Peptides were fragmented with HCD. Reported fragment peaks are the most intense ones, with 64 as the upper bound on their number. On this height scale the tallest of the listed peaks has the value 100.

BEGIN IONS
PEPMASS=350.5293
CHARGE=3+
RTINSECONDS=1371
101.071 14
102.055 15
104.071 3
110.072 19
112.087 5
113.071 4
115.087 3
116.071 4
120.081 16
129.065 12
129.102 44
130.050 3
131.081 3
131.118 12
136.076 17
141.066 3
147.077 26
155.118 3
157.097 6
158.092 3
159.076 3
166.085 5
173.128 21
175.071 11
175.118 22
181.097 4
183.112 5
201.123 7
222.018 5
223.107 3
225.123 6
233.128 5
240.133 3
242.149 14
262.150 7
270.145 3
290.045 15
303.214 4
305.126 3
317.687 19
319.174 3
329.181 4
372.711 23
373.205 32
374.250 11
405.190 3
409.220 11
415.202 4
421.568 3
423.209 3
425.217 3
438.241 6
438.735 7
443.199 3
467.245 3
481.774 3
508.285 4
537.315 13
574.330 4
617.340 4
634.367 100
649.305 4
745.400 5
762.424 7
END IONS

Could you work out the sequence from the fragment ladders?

The neutral mass of the precursor (m/z 350.5293, 3+) is 1048.566 Da.

The y ions, taken from the C-terminus, build up from water plus a proton (19.018):
y1 175.118: +156.100 = R
y2 303.214: +128.096 = K
y3 374.250: +71.036 = A
y4 537.315: +163.065 = Y
y5 634.367: +97.052 = P
y6 762.424: +128.057 = Q
MH+ minus the last y ion: 287.15 = a gap that could be M + R

These singly charged ions give only part of the sequence: [gap 287.15]QPYAKR.

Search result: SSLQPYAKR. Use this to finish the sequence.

Gap 287.15 -> SSL (287.148)
Its calculated mass is 1048.567 Da, and the precursor gives 1048.566.

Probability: 0.99
Ions assigned: imm(Q) 101.07, imm(R-NH3) 112.09, imm(Y) 136.08, a2+ 147.08, y1-NH3+ 158.09, int(SL-CO) 173.13, b2+ 175.07, y1+ 175.12, int(SL-H2O) 183.11, int(SL) 201.12, int(LQ) 242.15, b3-H2O+ 270.15, y2+ 303.21, y5++ 317.69, int(SLQ) 329.18, y6-NH3++ 373.21, y3+ 374.25, y8++ 481.77, y4+ 537.32, y5-NH3+ 617.34, y5+ 634.37, y6-NH3+ 745.40, y6+ 762.42